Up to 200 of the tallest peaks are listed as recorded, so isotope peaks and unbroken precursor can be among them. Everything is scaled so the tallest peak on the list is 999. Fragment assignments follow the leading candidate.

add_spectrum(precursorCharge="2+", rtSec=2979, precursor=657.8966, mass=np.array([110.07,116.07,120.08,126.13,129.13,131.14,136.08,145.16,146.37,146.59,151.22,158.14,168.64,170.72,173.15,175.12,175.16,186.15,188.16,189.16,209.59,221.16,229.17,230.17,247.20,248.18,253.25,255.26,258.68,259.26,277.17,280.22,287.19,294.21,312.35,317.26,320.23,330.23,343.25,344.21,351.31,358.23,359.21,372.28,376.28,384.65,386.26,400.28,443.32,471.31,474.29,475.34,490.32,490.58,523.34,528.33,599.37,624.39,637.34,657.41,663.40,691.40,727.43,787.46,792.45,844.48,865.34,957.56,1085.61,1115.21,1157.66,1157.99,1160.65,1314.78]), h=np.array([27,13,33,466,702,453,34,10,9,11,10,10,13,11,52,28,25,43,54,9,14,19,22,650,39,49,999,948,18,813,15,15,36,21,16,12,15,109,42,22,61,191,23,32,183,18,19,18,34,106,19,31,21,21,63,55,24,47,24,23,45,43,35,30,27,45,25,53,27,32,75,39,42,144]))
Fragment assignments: {"376.28": "y1 +K[TMT6plex]", "523.34": "y2 +F", "624.39": "y3 +T", "787.46": "y4 +Y", "844.48": "y5 +G", "957.56": "y6 +L", "358.23": "b1 +[TMT6plex]-Q", "471.31": "b2 +L", "528.33": "b3 +G", "691.40": "b4 +Y", "792.45": "b5 +T", "330.23": "a1", "443.32": "a2", "663.40": "a4", "1314.78": "prec", "120.08": "immonium F", "136.08": "immonium Y", "230.17": "whole tag", "126.13": "reporter ion", "129.13": "reporter ion", "131.14": "reporter ion"}
Top hit: [TMT6plex]-QLGYTFK[TMT6plex]
Probability: 0.99
Could also be: n/a
Mods: a TMT 6/10/11-plex tag on the N-terminus and a TMT 6/10/11-plex tag on K7
Chemical formula: C57[13C]8H101N11[15N]2O15
Calculated monoisotopic mass: 1313.7749 Da
Precursor error: +2.8 ppm
Share of listed intensity explained: 46%
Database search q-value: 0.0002
Source protein: RNase III domain-containing protein (KIW84_041806, A0A9D5APT4)
Protein positions: 44-50

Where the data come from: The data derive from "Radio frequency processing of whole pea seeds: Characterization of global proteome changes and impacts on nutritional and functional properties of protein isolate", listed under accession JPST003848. Sample from Lathyrus oleraceus subsp. oleraceus. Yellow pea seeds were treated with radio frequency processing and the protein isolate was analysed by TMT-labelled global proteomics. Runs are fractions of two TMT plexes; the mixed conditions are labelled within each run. The sample: material: seed protein isolate. The proteins were cleaved with trypsin. Which instrument? Q Exactive.